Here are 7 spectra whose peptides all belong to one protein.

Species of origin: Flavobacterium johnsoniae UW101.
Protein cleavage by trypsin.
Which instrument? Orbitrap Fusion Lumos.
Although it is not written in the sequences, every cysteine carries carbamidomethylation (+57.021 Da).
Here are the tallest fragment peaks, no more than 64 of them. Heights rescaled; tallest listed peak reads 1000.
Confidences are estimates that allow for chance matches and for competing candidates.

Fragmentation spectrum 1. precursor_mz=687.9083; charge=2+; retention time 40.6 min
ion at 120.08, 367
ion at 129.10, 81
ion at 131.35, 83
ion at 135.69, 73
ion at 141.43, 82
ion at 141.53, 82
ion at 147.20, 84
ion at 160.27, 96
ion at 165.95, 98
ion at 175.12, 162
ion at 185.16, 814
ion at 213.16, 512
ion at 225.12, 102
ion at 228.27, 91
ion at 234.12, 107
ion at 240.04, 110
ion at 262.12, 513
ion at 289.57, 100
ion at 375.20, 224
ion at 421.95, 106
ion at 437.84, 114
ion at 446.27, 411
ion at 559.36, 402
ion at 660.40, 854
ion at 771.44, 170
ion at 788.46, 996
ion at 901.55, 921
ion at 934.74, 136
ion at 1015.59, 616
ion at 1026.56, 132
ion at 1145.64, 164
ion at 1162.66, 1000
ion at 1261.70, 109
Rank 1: LVFNLQTLGTIR (almost certain)
Ion assignments:
* 175.12 = y1 +R
* 446.27 = y4 +GTI
* 559.36 = y5 +L
* 660.40 = y6 +T
* 788.46 = y7 +Q
* 901.55 = y8 +L
* 1015.59 = y9 +N
* 1162.66 = y10 +F
* 213.16 = b2 +LV
* 771.44 = y7-NH3
* 1145.64 = y10-NH3
* 185.16 = a2
* 234.12 = int. FN-CO
* 262.12 = int. FN
* 375.20 = int. FNL
* 120.08 = immonium F

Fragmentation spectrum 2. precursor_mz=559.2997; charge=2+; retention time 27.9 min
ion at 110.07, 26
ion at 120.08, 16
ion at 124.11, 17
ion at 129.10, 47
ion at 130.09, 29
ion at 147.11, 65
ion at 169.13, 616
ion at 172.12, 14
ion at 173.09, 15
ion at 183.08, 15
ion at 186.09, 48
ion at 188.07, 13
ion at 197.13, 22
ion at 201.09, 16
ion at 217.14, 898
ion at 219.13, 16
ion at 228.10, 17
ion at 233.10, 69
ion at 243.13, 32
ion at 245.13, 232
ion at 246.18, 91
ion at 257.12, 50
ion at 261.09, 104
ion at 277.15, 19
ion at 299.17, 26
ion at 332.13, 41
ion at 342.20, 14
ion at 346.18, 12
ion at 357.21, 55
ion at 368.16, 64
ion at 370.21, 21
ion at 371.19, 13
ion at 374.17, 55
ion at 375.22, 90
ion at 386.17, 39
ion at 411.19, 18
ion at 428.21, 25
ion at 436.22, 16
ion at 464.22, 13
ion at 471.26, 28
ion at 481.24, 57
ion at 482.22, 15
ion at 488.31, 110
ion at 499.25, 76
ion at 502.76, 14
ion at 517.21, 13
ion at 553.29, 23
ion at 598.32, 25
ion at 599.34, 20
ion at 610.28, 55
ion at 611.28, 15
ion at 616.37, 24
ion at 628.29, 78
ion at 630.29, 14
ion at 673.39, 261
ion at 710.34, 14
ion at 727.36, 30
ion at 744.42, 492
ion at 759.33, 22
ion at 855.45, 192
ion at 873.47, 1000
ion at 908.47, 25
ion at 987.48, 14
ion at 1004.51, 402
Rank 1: IMEAGQLEVK (almost certain)
Ion assignments:
* 147.11 = y1 +K
* 246.18 = y2 +V
* 375.22 = y3 +E
* 488.31 = y4 +L
* 616.37 = y5 +Q
* 673.39 = y6 +G
* 744.42 = y7 +A
* 873.47 = y8 +E
* 1004.51 = y9 +M
* 502.76 = y9++
* 245.13 = b2 +IM
* 374.17 = b3 +E
* 630.29 = b6 +AGQ
* 129.10 = y1-H2O
* 130.09 = y1-NH3
* 357.21 = y3-H2O
* 599.34 = y5-NH3
* 855.45 = y8-H2O
* 987.48 = y9-NH3
* 217.14 = a2
* 346.18 = a3
* 173.09 = int. EA-CO
* 183.08 = int. EA-H2O
* 186.09 = int. GQ
* 201.09 = int. EA
* 233.10 = int. ME-CO
* 243.13 = int. LE
* 257.12 = int. AGQ
* 261.09 = int. ME
* 299.17 = int. GQL
* 332.13 = int. MEA
* 342.20 = int. LEV
* 370.21 = int. AGQL
* 371.19 = int. QLE
* 386.17 = int. EAGQ
* 428.21 = int. GQLE

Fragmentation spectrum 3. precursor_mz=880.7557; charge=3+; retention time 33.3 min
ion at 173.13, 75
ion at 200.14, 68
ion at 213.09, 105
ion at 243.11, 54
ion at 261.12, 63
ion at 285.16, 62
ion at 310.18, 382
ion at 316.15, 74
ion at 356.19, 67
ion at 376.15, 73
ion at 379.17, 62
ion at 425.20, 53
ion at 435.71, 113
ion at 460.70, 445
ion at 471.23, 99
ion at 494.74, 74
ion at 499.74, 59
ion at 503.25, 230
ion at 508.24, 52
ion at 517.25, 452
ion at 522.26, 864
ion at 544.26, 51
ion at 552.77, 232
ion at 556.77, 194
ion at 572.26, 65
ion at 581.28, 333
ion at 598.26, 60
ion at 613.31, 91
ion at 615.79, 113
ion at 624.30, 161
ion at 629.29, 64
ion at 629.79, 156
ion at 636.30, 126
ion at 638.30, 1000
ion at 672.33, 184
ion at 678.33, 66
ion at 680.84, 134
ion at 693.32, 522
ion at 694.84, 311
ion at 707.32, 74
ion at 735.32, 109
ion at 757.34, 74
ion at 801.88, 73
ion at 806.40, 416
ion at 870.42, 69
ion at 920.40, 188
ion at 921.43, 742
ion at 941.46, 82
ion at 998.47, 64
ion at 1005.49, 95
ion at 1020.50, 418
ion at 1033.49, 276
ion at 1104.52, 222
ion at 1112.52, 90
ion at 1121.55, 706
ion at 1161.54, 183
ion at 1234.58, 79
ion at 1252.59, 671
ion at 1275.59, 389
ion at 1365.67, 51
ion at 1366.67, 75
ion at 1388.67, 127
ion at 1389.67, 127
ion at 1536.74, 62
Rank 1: YPEHAHANLAGNIMTVDIGNPDYK (almost certain)
Ion assignments:
* 310.18 = y2 +YK
* 425.20 = y3 +D
* 522.26 = y4 +P
* 636.30 = y5 +N
* 693.32 = y6 +G
* 806.40 = y7 +I
* 921.43 = y8 +D
* 1020.50 = y9 +V
* 1121.55 = y10 +T
* 1252.59 = y11 +M
* 1365.67 = y12 +I
* 1536.74 = y14 +GN
* 261.12 = b2 +YP
* 598.26 = b5 +EHA
* 735.32 = b6 +H
* 920.40 = b8 +AN
* 460.70 = b8++
* 1033.49 = b9 +L
* 517.25 = b9++
* 1104.52 = b10 +A
* 552.77 = b10++
* 1161.54 = b11 +G
* 581.28 = b11++
* 1275.59 = b12 +N
* 638.30 = b12++
* 1388.67 = b13 +I
* 694.84 = b13++
* 1234.58 = y11-H2O
* 508.24 = b9-H2O++
* 572.26 = b11-H2O++
* 629.29 = b12-H2O++
* 629.79 = b12-NH3++
* 801.88 = b15-H2O++
* 707.32 = a6
* 1005.49 = a9
* 213.09 = int. PD
* 243.11 = int. AGN
* 285.16 = int. GNI
* 316.15 = int. TVD
* 356.19 = int. NLAG
* 376.15 = int. PDY
* 1366.67 = y12 isotope
* 1389.67 = b13 isotope

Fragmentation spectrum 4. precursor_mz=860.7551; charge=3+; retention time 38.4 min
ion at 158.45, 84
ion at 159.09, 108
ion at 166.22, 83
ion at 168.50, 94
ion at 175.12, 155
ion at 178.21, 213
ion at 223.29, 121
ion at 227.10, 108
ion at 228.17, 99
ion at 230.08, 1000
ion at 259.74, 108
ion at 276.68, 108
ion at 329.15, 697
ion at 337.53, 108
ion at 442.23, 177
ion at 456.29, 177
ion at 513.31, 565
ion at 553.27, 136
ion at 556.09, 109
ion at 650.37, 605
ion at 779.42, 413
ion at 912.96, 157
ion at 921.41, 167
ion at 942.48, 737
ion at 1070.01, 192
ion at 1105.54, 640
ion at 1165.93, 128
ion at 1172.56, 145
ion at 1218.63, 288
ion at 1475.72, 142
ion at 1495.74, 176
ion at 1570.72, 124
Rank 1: DNVIWEKEANYLYYEHGPLAR (almost certain)
Ion assignments:
* 175.12 = y1 +R
* 456.29 = y4 +PLA
* 513.31 = y5 +G
* 650.37 = y6 +H
* 779.42 = y7 +E
* 942.48 = y8 +Y
* 1105.54 = y9 +Y
* 553.27 = y9++
* 1218.63 = y10 +L
* 1495.74 = y12 +NY
* 1070.01 = y17++
* 230.08 = b2 +DN
* 329.15 = b3 +V
* 442.23 = b4 +I
* 1475.72 = b12
* 159.09 = immonium W

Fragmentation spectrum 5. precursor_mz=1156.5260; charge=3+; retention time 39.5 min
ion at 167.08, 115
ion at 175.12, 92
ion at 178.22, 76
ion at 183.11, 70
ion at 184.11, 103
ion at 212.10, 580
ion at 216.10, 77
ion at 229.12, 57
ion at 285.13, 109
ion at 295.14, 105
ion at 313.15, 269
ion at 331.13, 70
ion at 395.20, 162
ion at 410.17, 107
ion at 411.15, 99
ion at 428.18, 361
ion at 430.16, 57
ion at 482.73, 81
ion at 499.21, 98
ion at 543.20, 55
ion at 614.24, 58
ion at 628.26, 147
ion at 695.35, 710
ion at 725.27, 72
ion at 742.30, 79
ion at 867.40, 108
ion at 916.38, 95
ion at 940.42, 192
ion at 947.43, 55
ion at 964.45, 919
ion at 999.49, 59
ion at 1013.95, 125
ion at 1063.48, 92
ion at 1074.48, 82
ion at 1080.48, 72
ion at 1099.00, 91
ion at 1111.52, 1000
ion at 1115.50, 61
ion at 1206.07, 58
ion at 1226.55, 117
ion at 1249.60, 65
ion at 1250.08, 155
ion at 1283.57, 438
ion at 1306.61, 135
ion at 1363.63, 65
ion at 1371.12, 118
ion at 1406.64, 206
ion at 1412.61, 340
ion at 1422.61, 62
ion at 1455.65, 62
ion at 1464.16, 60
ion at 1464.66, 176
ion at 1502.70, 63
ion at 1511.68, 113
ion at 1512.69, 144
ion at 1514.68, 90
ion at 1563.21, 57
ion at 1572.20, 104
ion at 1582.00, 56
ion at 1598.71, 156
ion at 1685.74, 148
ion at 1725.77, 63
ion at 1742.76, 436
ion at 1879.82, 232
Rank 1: IDPNTDAENSTLAVFHGSSVEGDFPGDNSVGYR (almost certain)
Ion assignments:
* 175.12 = y1 +R
* 395.20 = y3 +GY
* 695.35 = y6 +NSV
* 867.40 = y8 +GD
* 964.45 = y9 +P
* 482.73 = y9++
* 1111.52 = y10 +F
* 1226.55 = y11 +D
* 1283.57 = y12 +G
* 1412.61 = y13 +E
* 1511.68 = y14 +V
* 1598.71 = y15 +S
* 1685.74 = y16 +S
* 1742.76 = y17 +G
* 1879.82 = y18 +H
* 940.42 = y18++
* 1013.95 = y19++ +F
* 1063.48 = y20++ +V
* 1099.00 = y21++ +A
* 1206.07 = y23++ +TL
* 1306.61 = y25++ +NS
* 1371.12 = y26++ +E
* 1406.64 = y27++ +A
* 1464.16 = y28++ +D
* 1514.68 = y29++ +T
* 1080.48 = y31+++ +PN
* 229.12 = b2 +ID
* 947.43 = y9-NH3
* 1455.65 = y28-NH3++
* 184.11 = int. PN-CO
* 212.10 = int. PN
* 216.10 = int. NT
* 285.13 = int. FH
* 295.14 = int. PNT-H2O
* 313.15 = int. PNT
* 331.13 = int. NTD
* 428.18 = int. DPNT
* 430.16 = int. DAEN
* 499.21 = int. PNTDA
* 628.26 = int. PNTDAE
* 1464.66 = y28++ isotope
* 1512.69 = y14 isotope

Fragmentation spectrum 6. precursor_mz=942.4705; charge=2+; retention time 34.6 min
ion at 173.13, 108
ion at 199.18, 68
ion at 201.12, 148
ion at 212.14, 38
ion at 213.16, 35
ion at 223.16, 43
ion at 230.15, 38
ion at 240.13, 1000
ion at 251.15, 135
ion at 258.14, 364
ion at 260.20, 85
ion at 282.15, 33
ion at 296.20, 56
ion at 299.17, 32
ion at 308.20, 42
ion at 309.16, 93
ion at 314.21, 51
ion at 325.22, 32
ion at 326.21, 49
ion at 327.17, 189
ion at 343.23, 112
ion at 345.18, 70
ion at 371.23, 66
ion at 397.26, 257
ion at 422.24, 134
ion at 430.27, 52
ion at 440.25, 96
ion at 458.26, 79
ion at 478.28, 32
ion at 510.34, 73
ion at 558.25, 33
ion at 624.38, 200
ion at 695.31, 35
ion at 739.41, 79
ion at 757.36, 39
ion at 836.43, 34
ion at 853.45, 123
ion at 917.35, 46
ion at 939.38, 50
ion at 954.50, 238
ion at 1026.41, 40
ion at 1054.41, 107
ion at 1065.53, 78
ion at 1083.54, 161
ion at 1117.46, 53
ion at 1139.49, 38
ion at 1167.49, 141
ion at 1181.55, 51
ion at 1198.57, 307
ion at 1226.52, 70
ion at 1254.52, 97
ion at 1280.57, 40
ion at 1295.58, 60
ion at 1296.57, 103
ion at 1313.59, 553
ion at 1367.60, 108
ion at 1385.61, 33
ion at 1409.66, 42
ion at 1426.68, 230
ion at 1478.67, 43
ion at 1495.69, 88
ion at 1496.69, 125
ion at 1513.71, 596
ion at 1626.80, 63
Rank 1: GSLISLDDETNDNLHLK (almost certain)
Ion assignments:
* 260.20 = y2 +LK
* 397.26 = y3 +H
* 510.34 = y4 +L
* 624.38 = y5 +N
* 739.41 = y6 +D
* 853.45 = y7 +N
* 954.50 = y8 +T
* 1083.54 = y9 +E
* 1198.57 = y10 +D
* 1313.59 = y11 +D
* 1426.68 = y12 +L
* 1513.71 = y13 +S
* 757.36 = y13++
* 1626.80 = y14 +I
* 258.14 = b3 +GSL
* 371.23 = b4 +I
* 458.26 = b5 +S
* 836.43 = y7-NH3
* 1065.53 = y9-H2O
* 1181.55 = y10-NH3
* 1295.58 = y11-H2O
* 1296.57 = y11-NH3
* 1409.66 = y12-NH3
* 1495.69 = y13-H2O
* 1496.69 = y13-NH3
* 240.13 = b3-H2O
* 440.25 = b5-H2O
* 230.15 = a3
* 343.23 = a4
* 430.27 = a5
* 173.13 = int. SL-CO
* 201.12 = int. SL
* 223.16 = int. LH-CO
* 251.15 = int. LH
* 296.20 = int. SLI-H2O
* 314.21 = int. SLI
* 478.28 = int. NLHL

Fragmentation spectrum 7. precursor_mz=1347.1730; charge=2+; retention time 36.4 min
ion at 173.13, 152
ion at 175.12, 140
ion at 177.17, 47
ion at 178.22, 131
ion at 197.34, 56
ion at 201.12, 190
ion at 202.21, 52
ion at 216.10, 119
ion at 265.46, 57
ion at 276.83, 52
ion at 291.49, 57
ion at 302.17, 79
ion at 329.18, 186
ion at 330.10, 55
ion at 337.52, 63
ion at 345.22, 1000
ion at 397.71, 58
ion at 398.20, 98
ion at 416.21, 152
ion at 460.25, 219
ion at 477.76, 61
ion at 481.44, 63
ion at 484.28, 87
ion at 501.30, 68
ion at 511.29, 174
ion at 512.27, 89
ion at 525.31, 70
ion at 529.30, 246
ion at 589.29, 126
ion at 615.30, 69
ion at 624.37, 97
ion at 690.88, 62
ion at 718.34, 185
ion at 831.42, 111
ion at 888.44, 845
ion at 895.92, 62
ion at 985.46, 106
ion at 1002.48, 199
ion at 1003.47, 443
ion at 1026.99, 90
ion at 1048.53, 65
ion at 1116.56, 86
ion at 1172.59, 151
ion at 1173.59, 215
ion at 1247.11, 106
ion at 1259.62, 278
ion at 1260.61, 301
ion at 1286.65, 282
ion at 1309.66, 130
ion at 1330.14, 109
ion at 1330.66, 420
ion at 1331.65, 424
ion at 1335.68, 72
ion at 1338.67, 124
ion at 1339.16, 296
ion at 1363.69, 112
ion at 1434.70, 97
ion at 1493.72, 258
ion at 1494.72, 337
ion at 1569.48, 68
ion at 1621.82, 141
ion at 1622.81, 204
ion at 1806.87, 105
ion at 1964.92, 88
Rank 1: TVTNLLSNNDKYASGINGIEEDGIR (almost certain)
Ion assignments:
* 175.12 = y1 +R
* 345.22 = y3 +GI
* 460.25 = y4 +D
* 589.29 = y5 +E
* 718.34 = y6 +E
* 831.42 = y7 +I
* 888.44 = y8 +G
* 1002.48 = y9 +N
* 1172.59 = y11 +GI
* 1259.62 = y12 +S
* 1330.66 = y13 +A
* 1493.72 = y14 +Y
* 1621.82 = y15 +K
* 1964.92 = y18 +NND
* 1247.11 = y23++
* 201.12 = b2 +TV
* 302.17 = b3 +T
* 416.21 = b4 +N
* 529.30 = b5 +L
* 1363.69 = b12
* 985.46 = y9-NH3
* 398.20 = b4-H2O
* 511.29 = b5-H2O
* 512.27 = b5-NH3
* 624.37 = b6-H2O
* 173.13 = a2
* 501.30 = a5
* 216.10 = int. TN
* 329.18 = int. TNL
* 1173.59 = y11 isotope
* 1260.61 = y12 isotope
* 1494.72 = y14 isotope
* 1622.81 = y15 isotope

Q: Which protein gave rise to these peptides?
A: YD repeat protein (Fjoh_0606, A5FMC0).